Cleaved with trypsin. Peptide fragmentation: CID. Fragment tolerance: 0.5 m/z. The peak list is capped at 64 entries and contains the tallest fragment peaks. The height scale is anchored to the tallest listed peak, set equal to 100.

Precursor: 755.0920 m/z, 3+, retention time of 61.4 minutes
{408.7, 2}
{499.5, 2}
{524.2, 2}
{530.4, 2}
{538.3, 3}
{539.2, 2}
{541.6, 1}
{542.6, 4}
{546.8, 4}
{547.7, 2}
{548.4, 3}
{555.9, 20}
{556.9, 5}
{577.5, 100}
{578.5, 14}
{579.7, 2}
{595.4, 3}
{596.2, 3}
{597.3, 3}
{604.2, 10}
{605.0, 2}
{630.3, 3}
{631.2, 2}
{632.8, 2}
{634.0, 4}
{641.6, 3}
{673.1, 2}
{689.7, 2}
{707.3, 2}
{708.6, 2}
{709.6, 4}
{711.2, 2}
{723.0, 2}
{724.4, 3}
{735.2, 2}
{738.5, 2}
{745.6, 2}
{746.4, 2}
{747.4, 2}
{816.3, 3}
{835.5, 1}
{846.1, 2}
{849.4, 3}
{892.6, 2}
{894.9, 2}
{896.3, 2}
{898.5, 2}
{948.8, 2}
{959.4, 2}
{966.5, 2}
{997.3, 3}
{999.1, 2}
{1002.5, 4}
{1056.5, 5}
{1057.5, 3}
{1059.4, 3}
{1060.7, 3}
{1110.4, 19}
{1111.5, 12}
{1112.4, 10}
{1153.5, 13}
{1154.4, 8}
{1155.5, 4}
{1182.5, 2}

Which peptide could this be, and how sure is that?
1. KKFETLSYLPPLTDEQLLK (almost certain)

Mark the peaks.
- y10²⁺, 577.5
- b9²⁺, 555.9
- b9, 1110.4
- y10, 1153.5
- b9+i, 1111.5
- b10²⁺, 604.2
- y10+i, 1154.4
- y9, 1056.5
- b17²⁺, 1002.5
- b7-H2O, 816.3
- y9+i, 1057.5
- b8, 997.3
- y5, 630.3

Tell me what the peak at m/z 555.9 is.
What appears at m/z 555.9 is b9²⁺, namely the first 9 residues (KKFETLSYL), charge 2+.

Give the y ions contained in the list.
y5, y9 and y10.